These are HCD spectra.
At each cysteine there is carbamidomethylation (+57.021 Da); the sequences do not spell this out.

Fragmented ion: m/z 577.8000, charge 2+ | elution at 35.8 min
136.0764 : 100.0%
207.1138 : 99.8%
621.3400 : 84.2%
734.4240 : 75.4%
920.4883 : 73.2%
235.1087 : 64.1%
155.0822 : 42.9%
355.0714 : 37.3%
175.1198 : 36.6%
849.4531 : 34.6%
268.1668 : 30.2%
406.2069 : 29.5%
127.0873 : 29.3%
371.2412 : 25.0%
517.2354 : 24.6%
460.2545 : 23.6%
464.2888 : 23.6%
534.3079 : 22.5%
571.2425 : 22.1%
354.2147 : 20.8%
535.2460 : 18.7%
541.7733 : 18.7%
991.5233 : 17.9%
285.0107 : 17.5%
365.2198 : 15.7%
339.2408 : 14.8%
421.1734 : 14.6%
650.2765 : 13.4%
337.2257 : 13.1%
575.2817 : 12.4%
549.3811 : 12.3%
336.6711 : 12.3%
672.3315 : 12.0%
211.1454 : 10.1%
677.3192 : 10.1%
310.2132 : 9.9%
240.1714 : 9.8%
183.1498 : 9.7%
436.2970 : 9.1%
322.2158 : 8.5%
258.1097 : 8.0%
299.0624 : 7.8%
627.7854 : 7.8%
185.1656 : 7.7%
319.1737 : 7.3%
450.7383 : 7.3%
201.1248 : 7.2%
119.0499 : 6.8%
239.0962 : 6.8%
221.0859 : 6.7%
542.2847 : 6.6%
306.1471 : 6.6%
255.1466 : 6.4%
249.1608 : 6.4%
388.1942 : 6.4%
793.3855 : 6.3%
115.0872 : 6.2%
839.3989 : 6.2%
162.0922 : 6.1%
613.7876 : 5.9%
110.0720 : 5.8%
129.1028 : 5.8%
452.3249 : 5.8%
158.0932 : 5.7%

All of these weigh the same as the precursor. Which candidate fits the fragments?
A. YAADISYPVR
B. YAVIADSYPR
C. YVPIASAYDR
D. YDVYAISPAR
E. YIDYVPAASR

A; YAADISYPVR.

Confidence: confident
Assigned peaks:
mz,ion
136.0764,immonium Y
207.1138,a2
621.3400,y5
734.4240,y6
920.4883,y8
235.1087,b2
175.1198,y1
849.4531,y7
371.2412,y3
534.3079,y4
354.2147,y3-NH3
991.5233,y9
421.1734,b4
258.1097,int AAD
201.1248,int IS
306.1471,b3
158.0932,y1-NH3